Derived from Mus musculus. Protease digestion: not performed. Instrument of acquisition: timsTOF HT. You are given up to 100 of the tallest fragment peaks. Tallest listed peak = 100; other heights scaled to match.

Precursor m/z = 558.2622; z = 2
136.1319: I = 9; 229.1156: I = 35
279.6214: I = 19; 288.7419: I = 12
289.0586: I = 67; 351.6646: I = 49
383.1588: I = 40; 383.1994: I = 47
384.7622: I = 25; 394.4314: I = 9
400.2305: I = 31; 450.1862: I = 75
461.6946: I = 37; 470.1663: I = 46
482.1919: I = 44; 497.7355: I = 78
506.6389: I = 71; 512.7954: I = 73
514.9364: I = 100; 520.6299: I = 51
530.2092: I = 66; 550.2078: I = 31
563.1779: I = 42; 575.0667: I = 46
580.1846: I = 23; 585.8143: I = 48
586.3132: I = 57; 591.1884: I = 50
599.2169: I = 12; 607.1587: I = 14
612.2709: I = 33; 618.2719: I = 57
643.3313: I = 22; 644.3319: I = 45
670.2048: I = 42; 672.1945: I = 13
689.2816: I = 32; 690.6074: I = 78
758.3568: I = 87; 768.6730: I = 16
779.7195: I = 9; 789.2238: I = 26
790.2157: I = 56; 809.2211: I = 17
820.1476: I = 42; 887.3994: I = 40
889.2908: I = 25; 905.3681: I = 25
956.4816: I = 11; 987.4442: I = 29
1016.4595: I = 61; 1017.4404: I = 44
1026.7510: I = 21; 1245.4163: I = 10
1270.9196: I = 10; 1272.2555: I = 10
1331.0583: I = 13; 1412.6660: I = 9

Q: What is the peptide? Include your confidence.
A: VEEDGWPRQ
Conf.: confident

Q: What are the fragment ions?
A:
b2: 229.1156
y3-NH3: 383.1994
y3: 400.2305
b5: 530.2092
y4: 586.3132
y5: 643.3313
y6: 758.3568
y7: 887.3994

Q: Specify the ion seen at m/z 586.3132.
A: The annotation at m/z 586.3132 is y4, which stands for the last 4 residues (WPRQ), charge 1+.

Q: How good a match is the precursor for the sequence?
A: +4.9 ppm, based on a calculated m/z of 558.2594.

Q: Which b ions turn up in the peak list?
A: b2 and b5.

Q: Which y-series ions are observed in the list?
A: y3, y4, y5, y6 and y7.